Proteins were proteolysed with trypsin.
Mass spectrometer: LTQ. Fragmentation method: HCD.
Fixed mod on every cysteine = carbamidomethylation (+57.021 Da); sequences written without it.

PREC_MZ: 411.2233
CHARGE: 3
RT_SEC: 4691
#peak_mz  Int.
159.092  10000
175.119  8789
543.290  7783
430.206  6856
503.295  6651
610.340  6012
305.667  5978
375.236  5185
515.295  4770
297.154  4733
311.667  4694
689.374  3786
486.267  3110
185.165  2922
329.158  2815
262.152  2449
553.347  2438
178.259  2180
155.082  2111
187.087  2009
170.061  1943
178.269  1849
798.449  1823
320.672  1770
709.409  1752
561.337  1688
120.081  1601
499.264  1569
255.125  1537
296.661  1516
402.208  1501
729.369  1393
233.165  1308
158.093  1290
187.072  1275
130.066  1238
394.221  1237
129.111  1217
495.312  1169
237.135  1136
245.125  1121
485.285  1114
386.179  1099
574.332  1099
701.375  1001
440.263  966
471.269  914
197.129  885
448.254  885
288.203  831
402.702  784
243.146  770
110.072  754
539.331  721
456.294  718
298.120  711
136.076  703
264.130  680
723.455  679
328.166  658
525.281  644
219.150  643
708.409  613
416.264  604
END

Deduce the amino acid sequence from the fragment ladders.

From precursor m/z 411.2233 and charge 3+, the neutral mass comes to 1230.648 Da.

We read the y series from the C-terminus, starting from water plus a proton (19.018):
y1 175.119: +156.101 = R
y2 262.152: +87.033 = S
y3 375.236: +113.084 = L/I
y4 503.295: +128.059 = Q
y5 689.374: +186.079 = W
Spacing between the final y ion and MH+: 542.28 = a gap that this step does not resolve

The b ions, taken from the N-terminus, build up from a proton (1.007):
b(n) 329.158: +328.151 = a gap that this step does not resolve
b(n) 430.206: +101.048 = T
b(n) 543.290: +113.084 = L/I
b(n) 729.369: +186.079 = W

These steps get as far as [328.151]TLWQLSR, leaving the gaps open. Any L could be I.

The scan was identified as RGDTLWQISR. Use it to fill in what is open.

Gap 328.151 -> RGD (328.150)
Peptide mass: 1230.647 Da (calculated).

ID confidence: 99%
Identified fragments: 158.093: y1-17 | 159.092: imm W | 175.119: y1 | 243.146: y4-18(2+) | 245.125: y2-17 | 262.152: y2 | 329.158: b3 | 375.236: y3 | 402.208: a4 | 430.206: b4 | 485.285: y4-18 | 486.267: y4-17 | 503.295: y4 | 515.295: a5 | 525.281: b5-18 | 543.290: b5 | 689.374: y5 | 701.375: a6 | 729.369: b6